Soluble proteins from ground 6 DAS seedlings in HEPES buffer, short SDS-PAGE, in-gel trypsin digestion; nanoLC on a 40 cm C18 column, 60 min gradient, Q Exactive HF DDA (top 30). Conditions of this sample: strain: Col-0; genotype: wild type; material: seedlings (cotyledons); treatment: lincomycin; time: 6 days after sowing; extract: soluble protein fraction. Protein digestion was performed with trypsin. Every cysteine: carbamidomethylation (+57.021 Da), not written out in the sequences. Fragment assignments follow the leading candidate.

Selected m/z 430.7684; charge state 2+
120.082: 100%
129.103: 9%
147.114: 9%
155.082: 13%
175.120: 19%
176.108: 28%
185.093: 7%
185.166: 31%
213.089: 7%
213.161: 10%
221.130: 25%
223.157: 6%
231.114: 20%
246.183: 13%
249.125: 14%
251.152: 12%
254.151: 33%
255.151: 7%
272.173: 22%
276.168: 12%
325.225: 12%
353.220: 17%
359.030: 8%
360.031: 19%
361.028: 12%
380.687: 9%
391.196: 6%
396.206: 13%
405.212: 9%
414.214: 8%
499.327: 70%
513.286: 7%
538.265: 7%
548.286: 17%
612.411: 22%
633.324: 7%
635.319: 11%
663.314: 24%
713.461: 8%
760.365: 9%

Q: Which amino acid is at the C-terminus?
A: K, lysine.

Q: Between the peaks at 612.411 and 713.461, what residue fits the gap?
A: Gap: 101.050 | Match: threonine (T) | Residue mass: 101.048

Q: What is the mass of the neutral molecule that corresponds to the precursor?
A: First m/z − 1.00728, then × 2: 859.522 Da.

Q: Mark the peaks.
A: 147.114 y1+ +K | 246.183 y2+ +V | 499.327 y5+ +PGV | 612.411 y6+ +I | 713.461 y7+ +T | 249.125 b2+ +FT | 129.103 y1-H2O+ | 231.114 b2-H2O+ | 221.130 a2+ | 155.082 internal PG | 254.151 internal PGV | 353.220 internal PGVV | 120.082 imm. F

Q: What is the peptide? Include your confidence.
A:
* FTIPGVVK (secure)

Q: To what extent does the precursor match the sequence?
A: Error in ppm: +6.4 (calculated m/z 430.7656).